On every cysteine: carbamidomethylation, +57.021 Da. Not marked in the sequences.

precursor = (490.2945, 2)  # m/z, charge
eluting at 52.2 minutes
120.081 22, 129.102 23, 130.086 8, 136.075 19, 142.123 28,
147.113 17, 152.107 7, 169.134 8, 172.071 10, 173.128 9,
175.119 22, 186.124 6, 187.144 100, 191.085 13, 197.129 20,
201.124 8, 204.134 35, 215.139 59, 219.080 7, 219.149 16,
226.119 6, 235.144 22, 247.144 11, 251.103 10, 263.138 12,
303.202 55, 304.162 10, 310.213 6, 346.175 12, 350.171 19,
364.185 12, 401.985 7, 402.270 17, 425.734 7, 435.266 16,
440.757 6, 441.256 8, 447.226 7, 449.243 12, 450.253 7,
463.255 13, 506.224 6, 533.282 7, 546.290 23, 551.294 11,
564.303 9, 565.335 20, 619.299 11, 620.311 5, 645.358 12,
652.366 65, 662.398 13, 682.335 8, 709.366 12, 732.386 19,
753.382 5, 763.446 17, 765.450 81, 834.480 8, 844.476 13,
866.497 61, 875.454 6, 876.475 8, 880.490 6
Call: ITISYVVGK
Match confidence: very high
Next best: n/a
Calculated mass: 978.5750 Da
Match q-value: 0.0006
Annotated peaks:
mz,ion
129.102,y1-H2O
130.086,y1-NH3
136.075,imm Y
147.113,y1
173.128,internal-IS-CO
186.124,y2-H2O
187.144,a2
197.129,b2-H2O
201.124,internal-IS
204.134,y2
215.139,b2
235.144,internal-YV-CO
251.103,internal-SY
263.138,internal-YV
303.202,y3
310.213,b3-H2O
346.175,internal-ISY-H2O
350.171,internal-SYV
364.185,internal-ISY
402.270,y4
463.255,internal-ISYV
565.335,y5
652.366,y6
765.450,y7
866.497,y8
Further peaks fit a co-eluting peptide: AHGATIMAAVGDAVGK/3 at m/z 490.26, with y6 546.290, b6 551.294, y7 645.358, b7 682.335

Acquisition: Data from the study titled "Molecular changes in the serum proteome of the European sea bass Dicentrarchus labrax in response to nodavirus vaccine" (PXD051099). The sample derives from Dicentrarchus labrax. Conditions of this sample: material: blood serum. The proteins underwent trypsin digestion. Spectra from Orbitrap Exploris 480.